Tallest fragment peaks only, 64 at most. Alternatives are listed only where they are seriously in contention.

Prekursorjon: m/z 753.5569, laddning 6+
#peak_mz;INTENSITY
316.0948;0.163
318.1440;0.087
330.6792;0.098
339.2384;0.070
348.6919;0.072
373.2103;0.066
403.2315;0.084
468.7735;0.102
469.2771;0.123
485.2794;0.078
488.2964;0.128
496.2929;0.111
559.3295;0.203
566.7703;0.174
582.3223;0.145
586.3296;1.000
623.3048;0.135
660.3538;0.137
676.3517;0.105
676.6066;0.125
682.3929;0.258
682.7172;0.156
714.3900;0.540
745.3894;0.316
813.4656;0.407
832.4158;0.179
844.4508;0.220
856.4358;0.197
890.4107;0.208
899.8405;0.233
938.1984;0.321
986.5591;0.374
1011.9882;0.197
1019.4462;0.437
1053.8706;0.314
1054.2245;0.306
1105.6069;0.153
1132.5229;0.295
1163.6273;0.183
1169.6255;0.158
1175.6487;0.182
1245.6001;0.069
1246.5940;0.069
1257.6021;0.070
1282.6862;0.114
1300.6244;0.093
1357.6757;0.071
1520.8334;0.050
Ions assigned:
373.21 y3
660.35 y5
330.68 y5(2+)
890.41 y7
1019.45 y8
1132.52 y9
566.77 y9(2+)
1245.60 y10
623.30 y10(2+)
318.14 b3
559.33 b5
1175.65 b11-17
339.24 internal PLK
1246.59 y10 isotope
What it could be:
  YGPLKPLPQTPHLEEDLKEVLRSEAGMELIIEDDMRPEK (confidence 0.60)
Precursor neutral mass: 4515.298 Da

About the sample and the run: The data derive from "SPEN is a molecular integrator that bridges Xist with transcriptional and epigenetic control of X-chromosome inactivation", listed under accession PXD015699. The biological source of the sample is Mus musculus. The sample: material: nuclear extract; extract: GFP-trap immunoprecipitate. Digest: trypsin. The spectra come from Q Exactive HF-X, and fragmentation was by HCD.